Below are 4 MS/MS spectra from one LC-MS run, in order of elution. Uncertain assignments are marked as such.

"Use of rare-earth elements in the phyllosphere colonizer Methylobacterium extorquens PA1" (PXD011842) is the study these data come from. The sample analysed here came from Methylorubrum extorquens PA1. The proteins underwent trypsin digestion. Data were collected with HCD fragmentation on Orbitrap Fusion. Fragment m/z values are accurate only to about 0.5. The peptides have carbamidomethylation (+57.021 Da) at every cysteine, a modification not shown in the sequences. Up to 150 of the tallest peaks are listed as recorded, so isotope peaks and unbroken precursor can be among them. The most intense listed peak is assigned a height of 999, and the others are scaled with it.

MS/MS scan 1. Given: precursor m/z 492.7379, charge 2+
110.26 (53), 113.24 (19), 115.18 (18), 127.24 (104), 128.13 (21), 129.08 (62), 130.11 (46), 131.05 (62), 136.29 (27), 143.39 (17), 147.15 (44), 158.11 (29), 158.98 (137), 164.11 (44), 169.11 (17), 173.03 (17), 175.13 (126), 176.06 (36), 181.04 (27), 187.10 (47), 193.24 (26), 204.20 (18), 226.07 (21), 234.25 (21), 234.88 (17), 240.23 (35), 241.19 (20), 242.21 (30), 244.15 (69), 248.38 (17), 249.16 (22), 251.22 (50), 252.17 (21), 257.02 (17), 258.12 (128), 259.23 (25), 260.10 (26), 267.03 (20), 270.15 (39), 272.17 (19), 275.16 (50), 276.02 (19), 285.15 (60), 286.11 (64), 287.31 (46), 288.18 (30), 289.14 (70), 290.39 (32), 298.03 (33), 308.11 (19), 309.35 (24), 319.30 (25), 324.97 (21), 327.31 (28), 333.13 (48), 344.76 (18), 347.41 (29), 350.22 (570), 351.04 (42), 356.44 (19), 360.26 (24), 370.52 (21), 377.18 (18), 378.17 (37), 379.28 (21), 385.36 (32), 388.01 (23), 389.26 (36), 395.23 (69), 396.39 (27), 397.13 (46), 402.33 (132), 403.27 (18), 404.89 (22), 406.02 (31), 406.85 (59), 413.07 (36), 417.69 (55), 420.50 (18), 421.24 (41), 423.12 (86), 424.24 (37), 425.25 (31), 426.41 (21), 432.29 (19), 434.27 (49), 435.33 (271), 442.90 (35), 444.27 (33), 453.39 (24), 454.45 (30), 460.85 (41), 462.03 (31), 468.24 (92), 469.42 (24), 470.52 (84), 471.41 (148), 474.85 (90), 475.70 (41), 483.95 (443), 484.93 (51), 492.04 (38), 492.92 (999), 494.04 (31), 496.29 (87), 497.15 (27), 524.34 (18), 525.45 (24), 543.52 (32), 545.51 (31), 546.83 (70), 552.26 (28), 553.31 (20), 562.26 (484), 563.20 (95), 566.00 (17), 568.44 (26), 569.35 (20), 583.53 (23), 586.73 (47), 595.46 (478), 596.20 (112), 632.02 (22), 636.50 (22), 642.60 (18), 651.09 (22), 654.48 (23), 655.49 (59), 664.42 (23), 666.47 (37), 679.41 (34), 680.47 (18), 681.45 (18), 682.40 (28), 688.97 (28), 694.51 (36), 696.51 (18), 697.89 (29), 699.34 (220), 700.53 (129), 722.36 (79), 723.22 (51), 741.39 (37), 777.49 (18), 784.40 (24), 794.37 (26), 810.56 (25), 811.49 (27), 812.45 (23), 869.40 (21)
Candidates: no reliable match

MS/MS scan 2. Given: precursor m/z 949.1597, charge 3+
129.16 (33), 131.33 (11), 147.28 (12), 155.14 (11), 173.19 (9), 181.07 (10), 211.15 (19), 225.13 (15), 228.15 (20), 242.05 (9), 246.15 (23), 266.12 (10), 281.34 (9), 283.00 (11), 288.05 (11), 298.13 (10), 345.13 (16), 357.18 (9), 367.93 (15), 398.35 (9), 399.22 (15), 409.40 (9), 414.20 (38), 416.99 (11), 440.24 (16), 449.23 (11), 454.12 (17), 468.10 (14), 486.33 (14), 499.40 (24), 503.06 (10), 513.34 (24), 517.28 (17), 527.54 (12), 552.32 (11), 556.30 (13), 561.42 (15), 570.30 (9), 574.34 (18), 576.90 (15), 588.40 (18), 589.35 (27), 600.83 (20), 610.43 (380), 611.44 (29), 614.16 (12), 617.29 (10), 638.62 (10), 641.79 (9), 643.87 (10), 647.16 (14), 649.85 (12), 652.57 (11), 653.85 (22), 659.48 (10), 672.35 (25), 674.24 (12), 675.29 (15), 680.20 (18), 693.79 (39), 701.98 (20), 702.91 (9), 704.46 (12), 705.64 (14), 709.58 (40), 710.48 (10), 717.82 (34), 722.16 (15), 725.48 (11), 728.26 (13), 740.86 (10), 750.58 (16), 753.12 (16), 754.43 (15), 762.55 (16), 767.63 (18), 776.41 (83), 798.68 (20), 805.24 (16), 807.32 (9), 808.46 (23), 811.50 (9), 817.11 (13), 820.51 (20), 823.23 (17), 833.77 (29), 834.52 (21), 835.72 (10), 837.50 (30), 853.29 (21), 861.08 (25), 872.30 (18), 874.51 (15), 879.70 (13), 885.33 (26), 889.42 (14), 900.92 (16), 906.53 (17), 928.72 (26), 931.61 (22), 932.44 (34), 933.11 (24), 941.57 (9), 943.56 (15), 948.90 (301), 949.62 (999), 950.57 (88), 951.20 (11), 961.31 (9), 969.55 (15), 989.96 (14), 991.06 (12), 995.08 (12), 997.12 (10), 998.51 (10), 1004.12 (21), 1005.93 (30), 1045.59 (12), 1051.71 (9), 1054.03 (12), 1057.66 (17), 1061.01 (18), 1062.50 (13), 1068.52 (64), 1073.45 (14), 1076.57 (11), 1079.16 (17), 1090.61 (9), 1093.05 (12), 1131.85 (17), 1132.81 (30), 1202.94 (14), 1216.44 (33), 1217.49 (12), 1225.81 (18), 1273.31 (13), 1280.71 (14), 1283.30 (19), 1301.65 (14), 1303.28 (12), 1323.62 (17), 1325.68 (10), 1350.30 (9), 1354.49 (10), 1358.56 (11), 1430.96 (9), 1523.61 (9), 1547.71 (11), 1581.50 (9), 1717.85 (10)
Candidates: unidentified

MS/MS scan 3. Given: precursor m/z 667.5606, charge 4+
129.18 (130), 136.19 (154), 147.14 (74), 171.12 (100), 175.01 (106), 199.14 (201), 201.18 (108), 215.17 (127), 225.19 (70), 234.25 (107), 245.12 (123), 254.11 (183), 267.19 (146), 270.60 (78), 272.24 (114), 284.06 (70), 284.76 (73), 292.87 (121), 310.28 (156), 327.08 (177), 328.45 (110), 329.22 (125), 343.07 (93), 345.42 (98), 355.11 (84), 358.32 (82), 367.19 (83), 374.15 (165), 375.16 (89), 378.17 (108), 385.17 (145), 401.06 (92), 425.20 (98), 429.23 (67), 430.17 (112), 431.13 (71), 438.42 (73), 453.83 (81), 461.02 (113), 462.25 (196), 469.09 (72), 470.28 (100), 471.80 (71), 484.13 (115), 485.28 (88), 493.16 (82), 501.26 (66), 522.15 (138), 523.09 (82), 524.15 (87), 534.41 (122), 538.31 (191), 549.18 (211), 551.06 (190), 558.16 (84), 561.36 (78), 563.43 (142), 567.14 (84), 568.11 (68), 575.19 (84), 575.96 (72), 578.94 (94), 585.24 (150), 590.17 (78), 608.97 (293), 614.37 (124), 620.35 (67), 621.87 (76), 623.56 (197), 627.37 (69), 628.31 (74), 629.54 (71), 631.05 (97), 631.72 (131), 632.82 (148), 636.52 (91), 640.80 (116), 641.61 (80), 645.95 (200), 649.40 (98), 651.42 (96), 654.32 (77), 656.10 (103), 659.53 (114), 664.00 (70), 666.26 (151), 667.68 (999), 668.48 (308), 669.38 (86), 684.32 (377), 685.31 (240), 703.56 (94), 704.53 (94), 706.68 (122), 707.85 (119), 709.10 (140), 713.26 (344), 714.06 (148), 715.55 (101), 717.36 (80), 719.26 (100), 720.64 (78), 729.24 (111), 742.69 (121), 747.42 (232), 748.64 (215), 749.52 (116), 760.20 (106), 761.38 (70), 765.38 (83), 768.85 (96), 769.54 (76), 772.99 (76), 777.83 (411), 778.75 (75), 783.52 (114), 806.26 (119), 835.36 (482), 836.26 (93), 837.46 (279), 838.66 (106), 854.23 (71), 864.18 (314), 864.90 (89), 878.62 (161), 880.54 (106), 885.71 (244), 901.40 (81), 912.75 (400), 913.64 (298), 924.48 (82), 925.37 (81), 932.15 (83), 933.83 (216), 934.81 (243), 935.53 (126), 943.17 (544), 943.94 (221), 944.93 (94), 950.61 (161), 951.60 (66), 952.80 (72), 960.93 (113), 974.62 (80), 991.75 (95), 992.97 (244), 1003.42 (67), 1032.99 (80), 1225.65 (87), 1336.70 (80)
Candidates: unassigned

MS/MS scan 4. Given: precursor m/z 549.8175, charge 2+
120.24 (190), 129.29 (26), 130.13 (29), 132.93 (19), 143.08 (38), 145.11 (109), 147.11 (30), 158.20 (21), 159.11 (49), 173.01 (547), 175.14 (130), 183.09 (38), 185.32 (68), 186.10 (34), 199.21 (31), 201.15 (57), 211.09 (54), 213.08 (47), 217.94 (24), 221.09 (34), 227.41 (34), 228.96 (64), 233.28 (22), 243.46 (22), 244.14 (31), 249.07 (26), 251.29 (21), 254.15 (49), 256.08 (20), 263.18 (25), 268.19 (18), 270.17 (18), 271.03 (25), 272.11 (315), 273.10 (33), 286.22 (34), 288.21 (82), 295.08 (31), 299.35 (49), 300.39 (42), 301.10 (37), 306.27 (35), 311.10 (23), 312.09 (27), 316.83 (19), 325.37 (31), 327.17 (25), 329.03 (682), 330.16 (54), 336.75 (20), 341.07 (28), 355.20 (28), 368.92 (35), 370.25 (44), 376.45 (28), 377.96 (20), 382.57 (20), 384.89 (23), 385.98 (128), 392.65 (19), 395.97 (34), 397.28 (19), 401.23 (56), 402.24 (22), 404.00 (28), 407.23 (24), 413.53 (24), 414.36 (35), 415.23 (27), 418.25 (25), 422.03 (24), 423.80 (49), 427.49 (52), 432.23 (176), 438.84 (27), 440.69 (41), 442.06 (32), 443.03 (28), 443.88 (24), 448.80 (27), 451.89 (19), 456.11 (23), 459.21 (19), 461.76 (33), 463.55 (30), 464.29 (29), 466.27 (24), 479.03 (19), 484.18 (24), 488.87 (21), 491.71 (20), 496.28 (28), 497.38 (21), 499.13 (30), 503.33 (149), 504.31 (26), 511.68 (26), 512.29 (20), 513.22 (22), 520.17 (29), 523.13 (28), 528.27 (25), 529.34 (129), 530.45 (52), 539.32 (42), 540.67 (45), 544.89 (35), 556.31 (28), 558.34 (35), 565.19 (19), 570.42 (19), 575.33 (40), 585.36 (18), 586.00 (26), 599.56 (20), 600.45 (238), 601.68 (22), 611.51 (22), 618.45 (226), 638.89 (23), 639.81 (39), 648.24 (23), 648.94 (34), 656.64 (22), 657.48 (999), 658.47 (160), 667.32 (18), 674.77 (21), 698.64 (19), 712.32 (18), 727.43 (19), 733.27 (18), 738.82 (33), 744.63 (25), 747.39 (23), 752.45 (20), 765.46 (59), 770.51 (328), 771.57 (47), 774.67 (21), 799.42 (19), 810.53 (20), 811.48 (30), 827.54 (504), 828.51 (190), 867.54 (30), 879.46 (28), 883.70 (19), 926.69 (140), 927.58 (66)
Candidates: no peptide assigned